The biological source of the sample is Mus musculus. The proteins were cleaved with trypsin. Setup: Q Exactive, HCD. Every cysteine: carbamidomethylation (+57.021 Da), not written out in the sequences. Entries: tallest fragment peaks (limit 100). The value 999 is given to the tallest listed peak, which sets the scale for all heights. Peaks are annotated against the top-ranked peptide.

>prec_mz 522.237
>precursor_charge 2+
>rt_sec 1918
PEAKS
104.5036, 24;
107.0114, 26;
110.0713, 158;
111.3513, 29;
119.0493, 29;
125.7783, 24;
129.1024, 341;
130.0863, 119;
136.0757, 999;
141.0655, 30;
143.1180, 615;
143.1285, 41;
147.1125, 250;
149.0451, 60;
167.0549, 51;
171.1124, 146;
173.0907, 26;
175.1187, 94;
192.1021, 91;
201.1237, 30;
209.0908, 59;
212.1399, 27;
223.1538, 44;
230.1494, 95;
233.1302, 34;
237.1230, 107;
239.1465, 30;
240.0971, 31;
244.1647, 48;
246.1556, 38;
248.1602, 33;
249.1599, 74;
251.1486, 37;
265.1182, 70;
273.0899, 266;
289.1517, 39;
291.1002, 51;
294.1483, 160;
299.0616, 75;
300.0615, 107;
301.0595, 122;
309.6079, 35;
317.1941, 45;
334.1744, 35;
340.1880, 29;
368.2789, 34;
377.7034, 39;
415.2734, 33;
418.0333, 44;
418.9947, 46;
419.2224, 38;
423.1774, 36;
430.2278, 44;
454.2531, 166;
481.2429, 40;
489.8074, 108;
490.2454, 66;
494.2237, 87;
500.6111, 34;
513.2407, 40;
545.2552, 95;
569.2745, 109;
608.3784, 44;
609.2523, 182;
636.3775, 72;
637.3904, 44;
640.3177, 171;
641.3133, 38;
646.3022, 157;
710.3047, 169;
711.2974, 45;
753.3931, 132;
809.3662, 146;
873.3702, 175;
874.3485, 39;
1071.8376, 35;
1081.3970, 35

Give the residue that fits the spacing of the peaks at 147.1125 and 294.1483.
Observed difference: 147.0358. Matching residue: methionine (M) with oxidation. Residue mass: 147.0354.

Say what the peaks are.
y1	147.11
y2	294.15
y4	494.22
y5	609.25
y6	710.30
y7	873.37
b2	171.11
b3	334.17
y1-H2O	129.10
y1-NH3	130.09
y2-CH4SO	230.15
y4-CH4SO	430.23
y5-CH4SO	545.26
y6-CH4SO	646.30
y7-CH4SO	809.37
a2	143.12
precursor-H2O^2	513.24
internal-YT-CO	237.12
internal-YT	265.12
Y immonium	136.08

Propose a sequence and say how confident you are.
1. GLYTDAEM(ox)K, very strong, 99%

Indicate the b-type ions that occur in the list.
b2 and b3.

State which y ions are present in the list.
y1, y2, y4, y5, y6 and y7.

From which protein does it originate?
TRAF3-interacting protein 1 (Traf3ip1, Q149C2), residues 51 to 59.

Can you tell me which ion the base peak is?
The ion observed at m/z 136.0757 is Y immonium. It represents the immonium ion of tyrosine.